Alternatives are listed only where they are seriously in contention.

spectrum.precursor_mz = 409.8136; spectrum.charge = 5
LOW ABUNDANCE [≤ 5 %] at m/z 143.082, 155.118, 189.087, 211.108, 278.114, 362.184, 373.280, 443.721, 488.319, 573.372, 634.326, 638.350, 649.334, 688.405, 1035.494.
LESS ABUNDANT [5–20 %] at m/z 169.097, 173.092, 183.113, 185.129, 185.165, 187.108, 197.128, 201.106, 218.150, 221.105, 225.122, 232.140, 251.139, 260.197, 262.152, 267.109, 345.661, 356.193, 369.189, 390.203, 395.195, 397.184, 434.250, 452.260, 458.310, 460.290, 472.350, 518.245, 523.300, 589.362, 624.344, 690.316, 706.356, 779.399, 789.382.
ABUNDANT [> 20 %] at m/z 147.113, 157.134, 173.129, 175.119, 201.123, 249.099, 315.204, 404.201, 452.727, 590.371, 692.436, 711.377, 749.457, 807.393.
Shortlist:
- EHMRPGVPMVSLSTAHPAK (almost certain)
Mods: none
Formula: C88H145N27O25S2
Monoisotopic mass: 2044.0346 Da
Error: -1.5 ppm
Share of listed intensity explained: 53%
Bonds covered: 11 of 18
Protein match: Threonine synthase (Pden_4315, A1BA35)
Residues: 395-413
Taxon: Paracoccus denitrificans
Order not fixed by the main ion series: E1-H2, M3-V7, V10-L12
Assigned peaks: y1 (147.113), PA internal (169.097), TA internal (173.092), VS internal (187.108), ST internal (189.087), VP internal (197.128), y2-NH3 (201.123), y2 (218.150), b2-H2O (249.099), y5^2 (262.152), b2 (267.109), y3 (315.204), b6-H2O^2 (345.661), y7^2 (356.193), b7-H2O^2 (395.195), STAH internal (397.184), b7^2 (404.201), y4-H2O (434.250), b8-H2O^2 (443.721), y4 (452.260), b8^2 (452.727), b9^2 (518.245), y5 (523.300), y6 (624.344), b6-H2O (690.316), y7 (711.377), a7 (779.399), b7-H2O (789.382), b7 (807.393), b9 (1035.494)

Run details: Derived from Paracoccus denitrificans PD1222. Sample details: strain: PD1222; material: cells; time: mid-exponential phase; extract: SDS lysate, tryptic peptides (SP3). Enzyme: trypsin. The spectra were recorded on Q Exactive.